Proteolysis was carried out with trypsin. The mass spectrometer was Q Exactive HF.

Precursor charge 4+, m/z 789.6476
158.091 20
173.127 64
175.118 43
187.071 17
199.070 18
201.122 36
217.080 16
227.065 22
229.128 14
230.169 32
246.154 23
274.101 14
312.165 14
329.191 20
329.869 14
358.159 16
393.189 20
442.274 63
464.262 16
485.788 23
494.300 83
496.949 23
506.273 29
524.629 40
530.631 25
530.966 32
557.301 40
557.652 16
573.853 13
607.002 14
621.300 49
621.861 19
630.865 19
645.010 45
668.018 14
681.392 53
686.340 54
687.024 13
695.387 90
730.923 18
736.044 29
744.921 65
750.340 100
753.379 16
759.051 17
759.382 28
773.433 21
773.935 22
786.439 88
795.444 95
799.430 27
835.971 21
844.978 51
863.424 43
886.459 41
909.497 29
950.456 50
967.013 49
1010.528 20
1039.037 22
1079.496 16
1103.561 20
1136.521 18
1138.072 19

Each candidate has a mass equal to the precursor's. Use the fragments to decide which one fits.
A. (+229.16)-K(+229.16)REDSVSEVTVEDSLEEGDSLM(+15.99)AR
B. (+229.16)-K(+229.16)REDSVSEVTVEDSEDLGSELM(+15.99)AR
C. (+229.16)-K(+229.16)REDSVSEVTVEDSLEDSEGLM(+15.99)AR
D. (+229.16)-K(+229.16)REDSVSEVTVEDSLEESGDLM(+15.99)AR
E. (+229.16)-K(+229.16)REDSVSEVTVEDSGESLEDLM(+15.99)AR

Best fit: E
The matched b and y ions number 18 for A, 18 for B, 18 for C, 19 for D and 26 for E.

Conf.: almost certain, 99%
Peak labels: y1-NH3+ 158.091; internal VT-CO 173.127; y1+ 175.118; internal GE 187.071; internal SE-H2O 199.070; internal VT 201.122; internal SE 217.080; y2-NH3+ 229.128; whole tag 230.169; y2+ 246.154; internal SGE 274.101; y3-CH4SO+ 329.191; b4+++ 329.869; internal LED 358.159; y3+ 393.189; y4-CH4SO+ 442.274; b4-NH3++ 485.788; b4++ 494.300; b9+++ 496.949; y4+ 506.273; b10+++ 530.631; b10+++ iso1 530.966; y5-CH4SO+ 557.301; y5+ 621.300; b7-H2O++ 621.861; b7++ 630.865; b13+++ 645.010; y6-CH4SO+ 686.340; b8++ 695.387; b16+++ 736.044; b9++ 744.921; y6+ 750.340; b10-H2O++ 786.439; b10++ 795.444; y7-CH4SO+ 799.430; b11-H2O++ 835.971; b11++ 844.978; y7+ 863.424; y8-CH4SO+ 886.459; b12++ 909.497; y8+ 950.456; b13++ 967.013; b14++ 1010.528; b15++ 1039.037; y9+ 1079.496; b16++ 1103.561; y10+ 1136.521; b17-H2O++ 1138.072